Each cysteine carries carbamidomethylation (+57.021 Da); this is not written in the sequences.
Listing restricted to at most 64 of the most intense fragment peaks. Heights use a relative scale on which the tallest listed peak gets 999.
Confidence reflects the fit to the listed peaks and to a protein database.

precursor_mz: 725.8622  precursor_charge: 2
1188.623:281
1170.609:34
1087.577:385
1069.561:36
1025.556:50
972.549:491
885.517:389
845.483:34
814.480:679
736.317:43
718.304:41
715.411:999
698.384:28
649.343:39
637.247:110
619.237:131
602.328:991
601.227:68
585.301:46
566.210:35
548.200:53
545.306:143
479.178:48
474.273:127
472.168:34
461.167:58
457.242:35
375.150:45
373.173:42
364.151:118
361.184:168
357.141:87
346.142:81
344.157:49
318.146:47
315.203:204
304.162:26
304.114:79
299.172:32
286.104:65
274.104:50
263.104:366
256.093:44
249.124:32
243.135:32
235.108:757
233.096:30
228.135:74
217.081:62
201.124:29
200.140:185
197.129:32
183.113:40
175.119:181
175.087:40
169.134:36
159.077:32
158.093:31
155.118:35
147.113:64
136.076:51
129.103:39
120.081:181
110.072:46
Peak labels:
175.119,y1 +R
304.162,y2 +E
361.184,y3 +G
474.273,y4 +L
545.306,y5 +A
602.328,y6 +G
715.411,y7 +L
814.480,y8 +V
885.517,y9 +A
972.549,y10 +S
1087.577,y11 +D
1188.623,y12 +T
263.104,b2 +DF
364.151,b3 +T
479.178,b4 +D
566.210,b5 +S
637.247,b6 +A
736.317,b7 +V
158.093,y1-NH3
344.157,y3-NH3
457.242,y4-NH3
585.301,y6-NH3
698.384,y7-NH3
1069.561,y11-H2O
1170.609,y12-H2O
346.142,b3-H2O
461.167,b4-H2O
548.200,b5-H2O
619.237,b6-H2O
718.304,b7-H2O
235.108,a2
159.077,int SA
217.081,int TD
249.124,int FT
256.093,int DSA-H2O
274.104,int DSA
286.104,int TDS-H2O
299.172,int GALG
304.114,int TDS
373.173,int DSAV
375.150,int TDSA
120.081,Imm-F
Putative peptide: DFTDSAVLGALGER (prob. 0.99)
PTMs: none; Formula: C62H99N17O23; Calculated mass: 1449.7100 Da; Error: -0.1 ppm; Intensity explained: 85%; Protein: Major membrane protein I (mmpI2, A0ABY3YUV1); Species: Streptomyces rimosus; Residues whose order the peaks leave open: D1-F2

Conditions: Organism: Streptomyces rimosus subsp. rimosus. Sample conditions: material: cells. Protease used: trypsin. Tandem mass spectra were obtained on Q Exactive HF. Fragment m/z values are singly charged equivalents where a charge could be assigned, and as recorded otherwise.